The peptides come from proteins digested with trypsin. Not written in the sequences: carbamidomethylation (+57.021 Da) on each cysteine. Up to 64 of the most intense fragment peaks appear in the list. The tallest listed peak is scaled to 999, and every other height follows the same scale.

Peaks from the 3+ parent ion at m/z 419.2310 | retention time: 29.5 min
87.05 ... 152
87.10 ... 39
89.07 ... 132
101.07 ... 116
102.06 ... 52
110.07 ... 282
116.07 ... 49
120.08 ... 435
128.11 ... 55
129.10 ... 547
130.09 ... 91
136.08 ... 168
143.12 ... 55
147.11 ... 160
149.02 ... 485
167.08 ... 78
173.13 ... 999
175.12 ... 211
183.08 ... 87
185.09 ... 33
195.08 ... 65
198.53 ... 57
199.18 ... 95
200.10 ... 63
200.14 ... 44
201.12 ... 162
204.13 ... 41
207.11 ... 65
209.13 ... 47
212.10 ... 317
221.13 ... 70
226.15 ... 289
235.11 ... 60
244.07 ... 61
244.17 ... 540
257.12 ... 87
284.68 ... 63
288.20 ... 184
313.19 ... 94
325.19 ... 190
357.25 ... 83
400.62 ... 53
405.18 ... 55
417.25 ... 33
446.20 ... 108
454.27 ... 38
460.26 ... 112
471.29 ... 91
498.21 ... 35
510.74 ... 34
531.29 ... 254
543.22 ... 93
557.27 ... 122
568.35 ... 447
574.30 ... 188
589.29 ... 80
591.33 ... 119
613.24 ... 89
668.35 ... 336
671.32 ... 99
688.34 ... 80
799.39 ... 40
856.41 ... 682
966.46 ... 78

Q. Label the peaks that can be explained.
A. y1 (147.11); y2 (244.17); y3 (357.25); y4 (471.29); y5 (568.35); y5++ (284.68); b2 (226.15); b3 (313.19); b4 (460.26); b5 (574.30); b6 (688.34); y1-H2O (129.10); y1-NH3 (130.09); y4-NH3 (454.27); b2-NH3 (209.13); b5-NH3 (557.27); b6-NH3 (671.32); internal PNI (325.19); internal PSFN (446.20); imm N (87.05); imm F (120.08)

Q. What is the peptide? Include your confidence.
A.
* KPSFNNPNIPK	very high